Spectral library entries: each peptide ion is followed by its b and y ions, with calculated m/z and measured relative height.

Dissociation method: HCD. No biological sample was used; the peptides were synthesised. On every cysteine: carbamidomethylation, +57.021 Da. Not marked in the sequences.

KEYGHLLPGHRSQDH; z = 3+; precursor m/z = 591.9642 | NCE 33
-----
156.077 <100> y1
258.145 <3> b2
271.104 <5> y2
308.148 <7> b5^2
364.690 <18> b6^2
390.181 <7> y6^2
399.162 <2> y3
418.692 <4> y7^2
421.232 <5> b7^2
467.218 <49> y8^2
478.230 <4> b4
486.194 <2> y4
523.760 <8> y9^2
580.302 <7> y10^2
615.289 <26> b5
642.295 <4> y5
648.831 <7> y11^2
677.342 <7> y12^2
728.373 <15> b6
758.874 <15> y13^2
779.354 <11> y6
809.908 <16> b14^2
823.395 <11> y14^2
836.376 <6> y7
841.457 <12> b7
933.429 <53> y8
1046.513 <7> y9
1159.597 <3> y10
-----

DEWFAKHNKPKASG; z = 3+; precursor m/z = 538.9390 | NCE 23
-----
163.071 <8> y2
234.108 <2> y3
245.077 <43> b2
351.201 <6> y7^2
419.730 <11> y8^2
431.156 <14> b3
457.711 <3> b7^2
459.256 <21> y5
483.778 <8> y9^2
514.733 <6> b8^2
519.296 <34> y10^2
578.225 <5> b4
578.780 <21> b9^2
587.351 <4> y6
592.830 <85> y11^2
649.262 <2> b5
685.870 <100> y12^2
691.354 <4> b11^2
701.394 <4> y7
726.873 <8> b12^2
838.453 <2> y8
-----

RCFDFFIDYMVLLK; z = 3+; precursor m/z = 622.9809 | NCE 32
-----
147.113 <10> y1
260.197 <12> y2
373.281 <18> y3
472.349 <13> y4
579.234 <61> b4
603.390 <20> y5
698.297 <3> b10^2
726.303 <100> b5
766.453 <26> y6
873.371 <97> b6
881.480 <77> y7
986.455 <3> b7
994.564 <28> y8
1101.482 <14> b8
-----

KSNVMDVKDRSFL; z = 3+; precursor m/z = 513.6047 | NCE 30
-----
132.102 <5> y1
216.134 <1> b2
279.170 <2> y2
330.177 <1> b3
338.160 <1> b6^2
383.216 <17> y6^2
429.246 <6> b4
432.751 <100> y7^2
490.264 <3> y8^2
509.255 <1> b9^2
522.303 <4> y4
555.784 <6> y9^2
560.286 <2> b5
587.306 <1> b10^2
605.318 <5> y10^2
630.822 <1> b11^2
637.330 <29> y5
662.340 <10> y11^2
675.313 <42> b6
704.356 <3> b12^2
705.856 <52> y12^2
765.425 <16> y6
774.381 <4> b7
864.494 <4> y7
979.521 <7> y8
1110.561 <4> y9
-----